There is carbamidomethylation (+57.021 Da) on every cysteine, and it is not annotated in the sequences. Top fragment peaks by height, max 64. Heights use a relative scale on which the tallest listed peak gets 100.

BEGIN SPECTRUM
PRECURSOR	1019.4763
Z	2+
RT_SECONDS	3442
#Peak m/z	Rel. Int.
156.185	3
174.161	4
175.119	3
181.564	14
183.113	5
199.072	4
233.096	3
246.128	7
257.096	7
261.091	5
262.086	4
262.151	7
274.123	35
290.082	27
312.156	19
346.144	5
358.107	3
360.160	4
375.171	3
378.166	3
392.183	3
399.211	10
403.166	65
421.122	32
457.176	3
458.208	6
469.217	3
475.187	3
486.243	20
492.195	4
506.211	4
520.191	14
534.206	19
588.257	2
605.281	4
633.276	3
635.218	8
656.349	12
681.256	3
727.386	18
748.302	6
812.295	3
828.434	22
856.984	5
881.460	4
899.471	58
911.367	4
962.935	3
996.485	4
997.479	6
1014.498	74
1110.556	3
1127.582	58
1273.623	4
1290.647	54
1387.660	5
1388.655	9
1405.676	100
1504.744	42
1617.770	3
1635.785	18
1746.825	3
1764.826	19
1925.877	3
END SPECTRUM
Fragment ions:
175.119: y1 +R
262.151: y2 +S
399.211: y3 +H
486.243: y4 +S
656.349: y5 +K[Acetyl]
727.386: y6 +A
828.434: y7 +T
899.471: y8 +A
1014.498: y9 +D
1127.582: y10 +I
1290.647: y11 +Y
1405.676: y12 +D
1504.744: y13 +V
1635.785: y14 +M
1764.826: y15 +E
962.935: y16^2 +C
274.123: b2 +IC
403.166: b3 +E
534.206: b4 +M
633.276: b5 +V
748.302: b6 +D
911.367: b7 +Y
469.217: y4-NH3
881.460: y8-H2O
996.485: y9-H2O
997.479: y9-NH3
1110.556: y10-NH3
1273.623: y11-NH3
1387.660: y12-H2O
1388.655: y12-NH3
1617.770: y14-H2O
1746.825: y15-H2O
246.128: a2
375.171: a3
506.211: a4
605.281: a5
233.096: internal EM-CO
261.091: internal EM
262.086: internal CE-CO
290.082: internal CE
346.144: internal MVD
360.160: internal EMV
378.166: internal VDY
392.183: internal DYI
421.122: internal CEM
475.187: internal EMVD
520.191: internal CEMV
Sequence: ICEMVDYIDATAK[Acetyl]SHSR [0.99]
Mods: acetylation on K13
Calculated monoisotopic mass: 2036.9296 Da
Precursor mass error: +4.2 ppm
Intensity explained: 89%
Bonds covered: 16 of 16
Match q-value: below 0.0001
Protein match: ATP-dependent 6-phosphofructokinase subunit alpha (PFK1, P16861)
Protein positions: 375-391
Protein's organism: Saccharomyces cerevisiae
Observed mass: 2036.938 Da

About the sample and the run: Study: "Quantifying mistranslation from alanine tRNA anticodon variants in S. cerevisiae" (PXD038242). The sample was prepared from Saccharomyces cerevisiae. Recorded for this sample: material: cells; medium: medium lacking leucine and uracil. Digestion protease: trypsin. Spectra from Orbitrap Eclipse, fragmentation method HCD.